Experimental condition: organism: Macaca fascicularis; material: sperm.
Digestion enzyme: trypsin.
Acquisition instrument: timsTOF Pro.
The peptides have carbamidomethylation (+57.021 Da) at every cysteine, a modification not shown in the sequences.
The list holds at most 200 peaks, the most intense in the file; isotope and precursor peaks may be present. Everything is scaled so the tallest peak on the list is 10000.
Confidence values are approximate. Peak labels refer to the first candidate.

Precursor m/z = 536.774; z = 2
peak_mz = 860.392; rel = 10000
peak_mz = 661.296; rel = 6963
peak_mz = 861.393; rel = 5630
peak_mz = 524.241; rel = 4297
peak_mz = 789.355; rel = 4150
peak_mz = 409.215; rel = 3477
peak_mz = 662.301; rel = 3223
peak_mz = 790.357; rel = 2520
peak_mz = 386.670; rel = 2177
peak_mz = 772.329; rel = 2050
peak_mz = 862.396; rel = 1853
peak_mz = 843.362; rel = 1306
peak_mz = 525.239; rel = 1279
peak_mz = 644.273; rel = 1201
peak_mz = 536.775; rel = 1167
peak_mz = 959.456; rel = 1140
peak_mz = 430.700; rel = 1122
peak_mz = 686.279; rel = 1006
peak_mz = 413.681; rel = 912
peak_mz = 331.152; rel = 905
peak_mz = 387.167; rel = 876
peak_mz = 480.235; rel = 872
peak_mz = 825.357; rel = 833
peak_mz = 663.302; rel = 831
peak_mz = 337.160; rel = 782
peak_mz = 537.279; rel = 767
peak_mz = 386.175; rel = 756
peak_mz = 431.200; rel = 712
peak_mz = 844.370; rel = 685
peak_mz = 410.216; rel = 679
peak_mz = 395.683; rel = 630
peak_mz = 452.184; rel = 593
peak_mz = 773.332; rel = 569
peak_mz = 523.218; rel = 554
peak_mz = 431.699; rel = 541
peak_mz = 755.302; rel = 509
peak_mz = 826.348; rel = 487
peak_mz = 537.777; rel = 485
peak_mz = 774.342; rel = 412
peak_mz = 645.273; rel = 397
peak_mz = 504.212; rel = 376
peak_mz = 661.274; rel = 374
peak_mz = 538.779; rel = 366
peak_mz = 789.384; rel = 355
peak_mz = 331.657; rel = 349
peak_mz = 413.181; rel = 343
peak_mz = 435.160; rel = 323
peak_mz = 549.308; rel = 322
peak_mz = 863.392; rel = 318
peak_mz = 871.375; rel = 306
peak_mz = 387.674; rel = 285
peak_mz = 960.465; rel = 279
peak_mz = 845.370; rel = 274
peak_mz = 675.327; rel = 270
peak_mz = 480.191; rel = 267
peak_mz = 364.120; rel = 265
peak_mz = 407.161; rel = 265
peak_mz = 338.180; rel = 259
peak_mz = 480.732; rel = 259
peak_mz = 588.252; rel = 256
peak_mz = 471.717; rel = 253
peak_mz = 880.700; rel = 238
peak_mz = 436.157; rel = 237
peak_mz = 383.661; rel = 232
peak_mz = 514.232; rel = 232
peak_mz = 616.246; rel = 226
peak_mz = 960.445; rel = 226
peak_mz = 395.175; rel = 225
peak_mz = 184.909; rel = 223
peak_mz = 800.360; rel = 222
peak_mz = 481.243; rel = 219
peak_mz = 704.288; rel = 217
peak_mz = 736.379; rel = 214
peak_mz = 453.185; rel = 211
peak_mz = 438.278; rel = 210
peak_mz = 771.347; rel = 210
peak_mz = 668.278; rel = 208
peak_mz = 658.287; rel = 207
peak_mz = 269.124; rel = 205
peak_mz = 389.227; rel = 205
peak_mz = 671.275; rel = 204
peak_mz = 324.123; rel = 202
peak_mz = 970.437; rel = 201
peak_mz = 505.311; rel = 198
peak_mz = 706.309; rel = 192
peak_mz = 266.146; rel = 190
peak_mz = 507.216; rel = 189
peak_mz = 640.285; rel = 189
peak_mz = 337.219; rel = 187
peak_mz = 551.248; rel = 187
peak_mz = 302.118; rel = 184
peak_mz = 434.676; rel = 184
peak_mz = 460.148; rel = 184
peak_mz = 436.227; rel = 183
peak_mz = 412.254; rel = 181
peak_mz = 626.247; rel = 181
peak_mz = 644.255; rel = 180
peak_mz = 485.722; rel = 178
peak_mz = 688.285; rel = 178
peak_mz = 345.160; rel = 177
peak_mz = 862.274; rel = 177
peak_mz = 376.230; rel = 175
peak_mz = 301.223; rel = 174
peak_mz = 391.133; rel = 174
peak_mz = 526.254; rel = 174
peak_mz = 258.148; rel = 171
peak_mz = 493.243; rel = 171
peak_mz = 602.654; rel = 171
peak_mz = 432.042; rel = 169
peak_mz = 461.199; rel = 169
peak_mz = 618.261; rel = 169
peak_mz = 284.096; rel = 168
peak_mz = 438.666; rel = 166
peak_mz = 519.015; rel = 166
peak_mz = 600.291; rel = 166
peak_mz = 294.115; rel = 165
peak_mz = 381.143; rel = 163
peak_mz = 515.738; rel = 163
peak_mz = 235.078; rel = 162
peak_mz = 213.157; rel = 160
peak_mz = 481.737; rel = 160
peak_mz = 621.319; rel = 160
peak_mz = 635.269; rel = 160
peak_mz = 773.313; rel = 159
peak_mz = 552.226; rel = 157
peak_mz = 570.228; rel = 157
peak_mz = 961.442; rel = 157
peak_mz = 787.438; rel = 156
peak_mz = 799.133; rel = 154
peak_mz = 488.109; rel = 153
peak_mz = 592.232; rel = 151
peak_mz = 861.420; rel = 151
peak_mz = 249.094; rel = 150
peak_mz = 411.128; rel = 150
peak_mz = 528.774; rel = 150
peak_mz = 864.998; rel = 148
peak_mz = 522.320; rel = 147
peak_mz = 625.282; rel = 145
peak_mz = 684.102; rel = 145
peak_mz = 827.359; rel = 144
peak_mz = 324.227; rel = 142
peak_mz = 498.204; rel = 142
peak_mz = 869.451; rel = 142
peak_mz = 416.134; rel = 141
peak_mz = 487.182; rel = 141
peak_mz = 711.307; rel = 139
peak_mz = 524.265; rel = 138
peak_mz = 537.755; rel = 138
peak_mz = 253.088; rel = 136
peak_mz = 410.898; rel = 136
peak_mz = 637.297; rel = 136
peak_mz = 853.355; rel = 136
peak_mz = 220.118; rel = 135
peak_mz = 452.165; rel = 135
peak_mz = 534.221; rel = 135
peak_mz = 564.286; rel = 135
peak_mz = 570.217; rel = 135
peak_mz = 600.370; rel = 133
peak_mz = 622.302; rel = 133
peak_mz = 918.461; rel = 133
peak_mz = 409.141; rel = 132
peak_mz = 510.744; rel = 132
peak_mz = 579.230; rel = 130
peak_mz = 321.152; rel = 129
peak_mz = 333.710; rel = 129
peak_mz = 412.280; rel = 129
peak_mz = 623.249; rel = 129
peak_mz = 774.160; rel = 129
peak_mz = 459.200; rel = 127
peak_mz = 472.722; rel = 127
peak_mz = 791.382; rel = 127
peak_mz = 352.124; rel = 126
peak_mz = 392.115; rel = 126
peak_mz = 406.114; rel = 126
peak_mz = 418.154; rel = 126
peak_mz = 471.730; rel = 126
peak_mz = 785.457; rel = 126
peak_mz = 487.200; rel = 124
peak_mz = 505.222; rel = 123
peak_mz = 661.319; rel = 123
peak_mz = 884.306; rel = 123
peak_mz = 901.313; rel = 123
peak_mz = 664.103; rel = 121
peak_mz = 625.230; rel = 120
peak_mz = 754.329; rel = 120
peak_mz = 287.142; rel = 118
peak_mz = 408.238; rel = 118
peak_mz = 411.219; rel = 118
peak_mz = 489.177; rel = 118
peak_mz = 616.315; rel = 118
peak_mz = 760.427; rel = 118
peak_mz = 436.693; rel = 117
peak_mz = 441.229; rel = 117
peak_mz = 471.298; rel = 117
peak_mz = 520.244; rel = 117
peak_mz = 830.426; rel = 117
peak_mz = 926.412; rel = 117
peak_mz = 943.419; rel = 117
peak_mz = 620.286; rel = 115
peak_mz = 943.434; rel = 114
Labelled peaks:
mz,ion
213.157,b(2)
321.152,y(2)-17
331.152,y(5)^2
331.657,y(5)^2+i
337.160,internal AQH
338.180,y(2)
386.175,y(6)-18^2
386.670,y(6)-17^2
409.215,y(3)
410.216,y(3)+i
411.219,y(3)+2i
412.254,b(4)
430.700,y(7)^2
431.200,y(7)^2+i
431.699,y(7)^2+2i
436.227,internal VAQH
452.184,internal AQHD
453.185,internal AQHD+i
471.717,y(8)-17^2
480.235,y(8)^2
480.732,y(8)^2+i
507.216,y(4)-17
524.241,y(4)
536.775,precursor^2
537.279,precursor^2+i
537.777,precursor^2+2i
549.308,b(5)
644.273,y(5)-17
645.273,y(5)-17+i
661.296,y(5)
662.301,y(5)+i
663.302,y(5)+2i
771.347,y(6)-18
772.329,y(6)-17
773.332,y(6)-17+i
774.342,y(6)-17+2i
789.355,y(6)
790.357,y(6)+i
843.362,y(7)-17
844.370,y(7)-17+i
845.370,y(7)-17+2i
860.392,y(7)
861.393,y(7)+i
862.396,y(7)+2i
863.392,y(7)+3i
959.456,y(8)
960.465,y(8)+i
Putative IDs:
1. LVAQHDAYR (99%)
Explained intensity: 68%
Bonds covered: 7 of 8
Order not shown by the fragments: Y8-R9